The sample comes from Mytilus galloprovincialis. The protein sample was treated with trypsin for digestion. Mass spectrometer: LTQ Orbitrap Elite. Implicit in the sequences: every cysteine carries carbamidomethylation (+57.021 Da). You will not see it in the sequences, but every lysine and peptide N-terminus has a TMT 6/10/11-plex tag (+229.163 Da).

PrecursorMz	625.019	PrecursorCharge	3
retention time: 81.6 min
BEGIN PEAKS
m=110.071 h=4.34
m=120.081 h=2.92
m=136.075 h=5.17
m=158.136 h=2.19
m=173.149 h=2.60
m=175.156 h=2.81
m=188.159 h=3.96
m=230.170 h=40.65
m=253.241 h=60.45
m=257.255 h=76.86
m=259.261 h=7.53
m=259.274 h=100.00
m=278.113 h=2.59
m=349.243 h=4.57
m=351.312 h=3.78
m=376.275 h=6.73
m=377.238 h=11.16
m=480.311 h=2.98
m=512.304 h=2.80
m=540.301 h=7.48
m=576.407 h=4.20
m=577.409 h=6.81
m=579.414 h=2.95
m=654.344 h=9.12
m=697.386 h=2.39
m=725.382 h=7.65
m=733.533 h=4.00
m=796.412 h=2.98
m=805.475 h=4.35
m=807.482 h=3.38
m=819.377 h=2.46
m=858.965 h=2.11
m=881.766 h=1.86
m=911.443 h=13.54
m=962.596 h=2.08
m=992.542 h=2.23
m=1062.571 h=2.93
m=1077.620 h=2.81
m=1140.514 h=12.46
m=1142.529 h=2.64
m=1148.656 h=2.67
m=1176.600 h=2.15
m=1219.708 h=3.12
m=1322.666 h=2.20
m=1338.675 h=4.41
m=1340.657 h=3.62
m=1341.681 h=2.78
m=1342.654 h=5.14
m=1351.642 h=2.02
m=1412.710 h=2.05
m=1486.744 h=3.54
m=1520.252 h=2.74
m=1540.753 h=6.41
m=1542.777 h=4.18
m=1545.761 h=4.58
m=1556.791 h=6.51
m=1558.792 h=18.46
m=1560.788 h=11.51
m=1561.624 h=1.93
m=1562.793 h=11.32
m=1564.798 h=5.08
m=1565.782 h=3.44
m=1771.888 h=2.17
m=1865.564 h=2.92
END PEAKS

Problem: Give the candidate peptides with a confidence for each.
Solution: FYNAADNDKK
Conf.: almost certain, 99%

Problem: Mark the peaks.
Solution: 120.081 imm(F); 136.075 imm(Y); 230.170 intact tag; 349.243 a1; 376.275 y1; 377.238 b1; 512.304 a2; 540.301 b2; 654.344 b3; 697.386 a4; 725.382 b4; 733.533 y2; 796.412 b5; 911.443 b6; 962.596 y4; 1077.620 y5; 1140.514 b8; 1148.656 y6; 1219.708 y7

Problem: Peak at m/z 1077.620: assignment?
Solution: m/z 1077.620 is labelled y5, which refers to the last 5 residues (DNDKK), charge 1+.